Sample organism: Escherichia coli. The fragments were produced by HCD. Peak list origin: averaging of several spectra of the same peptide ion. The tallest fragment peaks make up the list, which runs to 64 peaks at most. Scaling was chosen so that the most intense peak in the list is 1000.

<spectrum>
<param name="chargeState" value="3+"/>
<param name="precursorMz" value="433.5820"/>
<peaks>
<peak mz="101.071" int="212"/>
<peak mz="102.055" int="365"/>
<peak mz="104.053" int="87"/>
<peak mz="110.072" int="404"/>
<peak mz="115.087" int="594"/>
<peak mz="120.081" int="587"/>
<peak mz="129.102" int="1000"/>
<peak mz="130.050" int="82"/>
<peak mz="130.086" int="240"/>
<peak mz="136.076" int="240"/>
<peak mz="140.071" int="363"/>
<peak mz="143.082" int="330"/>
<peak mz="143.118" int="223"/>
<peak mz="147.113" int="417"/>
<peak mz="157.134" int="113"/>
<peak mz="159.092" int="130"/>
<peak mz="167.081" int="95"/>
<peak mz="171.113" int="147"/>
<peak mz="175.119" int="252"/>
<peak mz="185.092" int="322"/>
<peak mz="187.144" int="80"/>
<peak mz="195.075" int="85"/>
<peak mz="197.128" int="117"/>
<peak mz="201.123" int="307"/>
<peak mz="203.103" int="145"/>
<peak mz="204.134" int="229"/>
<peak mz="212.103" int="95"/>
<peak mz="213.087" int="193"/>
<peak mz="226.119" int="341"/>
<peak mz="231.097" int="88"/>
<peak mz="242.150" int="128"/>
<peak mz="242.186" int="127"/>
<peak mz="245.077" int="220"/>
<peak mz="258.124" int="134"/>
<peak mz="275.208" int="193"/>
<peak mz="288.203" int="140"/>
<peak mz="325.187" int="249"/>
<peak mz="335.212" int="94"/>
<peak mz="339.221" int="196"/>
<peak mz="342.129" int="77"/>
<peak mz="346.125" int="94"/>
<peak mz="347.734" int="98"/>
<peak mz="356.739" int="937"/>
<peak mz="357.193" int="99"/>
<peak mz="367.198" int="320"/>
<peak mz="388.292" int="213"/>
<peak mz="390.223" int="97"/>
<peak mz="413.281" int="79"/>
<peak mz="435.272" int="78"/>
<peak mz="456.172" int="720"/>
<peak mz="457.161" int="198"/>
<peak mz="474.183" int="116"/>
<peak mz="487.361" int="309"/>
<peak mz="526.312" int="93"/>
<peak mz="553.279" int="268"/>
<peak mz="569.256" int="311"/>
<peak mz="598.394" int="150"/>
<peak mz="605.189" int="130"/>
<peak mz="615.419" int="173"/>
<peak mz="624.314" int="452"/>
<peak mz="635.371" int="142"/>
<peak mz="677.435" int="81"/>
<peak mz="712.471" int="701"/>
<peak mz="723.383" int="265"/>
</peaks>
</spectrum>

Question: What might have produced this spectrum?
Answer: QTEDIPQVLKK (0.99)

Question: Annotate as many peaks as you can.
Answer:
147.11 y(1)
275.21 y(2)
388.29 y(3)
487.36 y(4)
615.42 y(5)
712.47 y(6)
356.74 y(6)^2
413.28 y(7)^2
474.18 b(4)
129.10 y(1)-18
130.09 y(1)-17
598.39 y(5)-17
526.31 y(9)-18^2
212.10 b(2)-18
213.09 b(2)-17
342.13 b(3)-17
456.17 b(4)-18
457.16 b(4)-17
569.26 b(5)-18
101.07 a(1)
325.19 int. PQV
346.13 int. TED
102.06 immonium E

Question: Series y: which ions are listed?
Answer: y1, y2, y3, y4, y5, y6 and y7.